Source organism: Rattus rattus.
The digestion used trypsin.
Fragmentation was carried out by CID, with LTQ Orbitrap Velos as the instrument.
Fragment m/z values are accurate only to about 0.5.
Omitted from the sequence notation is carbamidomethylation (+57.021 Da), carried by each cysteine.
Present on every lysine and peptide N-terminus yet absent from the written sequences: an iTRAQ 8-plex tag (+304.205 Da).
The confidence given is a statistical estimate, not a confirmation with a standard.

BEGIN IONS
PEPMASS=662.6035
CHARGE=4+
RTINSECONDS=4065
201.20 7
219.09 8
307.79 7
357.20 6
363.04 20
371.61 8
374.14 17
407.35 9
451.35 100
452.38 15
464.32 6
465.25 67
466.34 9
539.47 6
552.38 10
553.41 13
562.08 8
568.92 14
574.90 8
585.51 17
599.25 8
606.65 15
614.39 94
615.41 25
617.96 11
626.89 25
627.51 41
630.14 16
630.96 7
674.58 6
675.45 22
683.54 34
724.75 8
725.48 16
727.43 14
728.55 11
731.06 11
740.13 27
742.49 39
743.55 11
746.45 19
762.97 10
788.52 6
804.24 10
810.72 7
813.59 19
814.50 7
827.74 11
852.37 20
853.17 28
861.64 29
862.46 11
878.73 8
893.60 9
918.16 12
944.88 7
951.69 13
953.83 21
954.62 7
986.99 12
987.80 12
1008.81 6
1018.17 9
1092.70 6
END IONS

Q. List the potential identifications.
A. CPLAM[Oxidation]TEELLQDLAQYK
Conf.: firm, 99%
Other contenders: none close

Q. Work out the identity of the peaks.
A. 307.79 [y(2)++]; 407.35 [y(4)++]; 451.35 [y(1)]; 452.38 [y(1) M+1]; 465.25 [b(1)]; 466.34 [b(1) M+1]; 585.51 [y(7)++]; 614.39 [y(2)]; 615.41 [y(2) M+1]; 617.96 [b(8)-H2O++]; 626.89 [b(8)++]; 674.58 [b(9)-H2O++]; 675.45 [b(3)]; 683.54 [b(9)++]; 725.48 [y(3)-NH3]; 731.06 [b(10)-H2O++]; 740.13 [b(10)++]; 742.49 [y(3)]; 743.55 [y(3) M+1]; 746.45 [b(4)]; 762.97 [y(10)++]; 804.24 [b(11)++]; 813.59 [y(4)]; 814.50 [y(4) M+1]; 827.74 [y(11)++]; 861.64 [b(12)++]; 893.60 [b(5)]; 918.16 [b(13)++]; 951.69 [y(13)++]; 953.83 [b(14)++]; 986.99 [y(14)++]

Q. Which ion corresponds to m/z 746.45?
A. The ion observed at m/z 746.45 is b(4). It represents the first 4 residues (CPLA), charge 1+.

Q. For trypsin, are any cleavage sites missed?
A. Missed sites: 0.

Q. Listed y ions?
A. y1, y2, y3, y4, y7, y10, y11, y13 and y14.